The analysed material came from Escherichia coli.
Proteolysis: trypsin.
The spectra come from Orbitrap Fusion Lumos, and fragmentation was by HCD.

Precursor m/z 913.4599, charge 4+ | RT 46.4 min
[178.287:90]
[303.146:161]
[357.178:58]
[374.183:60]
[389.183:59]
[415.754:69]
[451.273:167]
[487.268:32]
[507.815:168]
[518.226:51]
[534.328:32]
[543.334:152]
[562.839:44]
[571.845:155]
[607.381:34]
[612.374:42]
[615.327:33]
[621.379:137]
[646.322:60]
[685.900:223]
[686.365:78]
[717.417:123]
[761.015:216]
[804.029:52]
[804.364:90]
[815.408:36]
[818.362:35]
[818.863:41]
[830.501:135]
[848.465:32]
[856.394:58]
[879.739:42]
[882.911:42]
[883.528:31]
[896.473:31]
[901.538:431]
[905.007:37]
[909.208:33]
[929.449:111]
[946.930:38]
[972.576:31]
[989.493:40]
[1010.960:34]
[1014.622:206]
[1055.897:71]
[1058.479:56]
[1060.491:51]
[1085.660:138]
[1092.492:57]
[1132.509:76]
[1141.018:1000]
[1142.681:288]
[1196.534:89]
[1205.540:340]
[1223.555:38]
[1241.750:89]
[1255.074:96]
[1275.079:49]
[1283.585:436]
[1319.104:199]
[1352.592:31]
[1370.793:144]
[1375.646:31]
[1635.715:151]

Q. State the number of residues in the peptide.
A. The peptide has 33 residues.

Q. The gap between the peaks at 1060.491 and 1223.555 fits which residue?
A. The gap equals 163.064 and corresponds to tyrosine (Y), which has a residue mass of 163.063.

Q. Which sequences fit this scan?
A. {"KTSSLSILAIAGVEPYQEKPGEEYMNEAQLAHF": "99%"}

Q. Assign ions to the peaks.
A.
m/z 303.146: y2
m/z 357.178: int. AGVE
m/z 374.183: y3
m/z 389.183: int. PYQ
m/z 415.754: b8^2
m/z 451.273: b9^2
m/z 487.268: y4
m/z 507.815: b10^2
m/z 518.226: int. EPYQ
m/z 534.328: b11-H2O^2
m/z 543.334: b11^2
m/z 562.839: b12-H2O^2
m/z 571.845: b12^2
m/z 612.374: b13-H2O^2
m/z 615.327: y5
m/z 621.379: b13^2
m/z 646.322: int. PYQEK
m/z 685.900: b14^2
m/z 686.365: y6
m/z 717.417: b7
m/z 761.015: y19^3
m/z 804.029: y20^3
m/z 804.364: y20^3 M+1
m/z 815.408: y7
m/z 818.362: y14^2
m/z 818.863: y14^2 M+1
m/z 830.501: b8
m/z 879.739: y23^3
m/z 883.528: b9-H2O
m/z 901.538: b9
m/z 909.208: p-NH3^4
m/z 929.449: y8
m/z 946.930: y16^2
m/z 1010.960: y17^2
m/z 1014.622: b10
m/z 1060.491: y9
m/z 1085.660: b11
m/z 1092.492: y18^2
m/z 1132.509: y19-NH3^2
m/z 1141.018: y19^2
m/z 1142.681: b12
m/z 1196.534: y20-H2O^2
m/z 1205.540: y20^2
m/z 1223.555: y10
m/z 1241.750: b13
m/z 1255.074: y21^2
m/z 1275.079: y22-NH3^2
m/z 1283.585: y22^2
m/z 1319.104: y23^2
m/z 1352.592: y11
m/z 1370.793: b14
m/z 1375.646: y24^2
m/z 1635.715: y14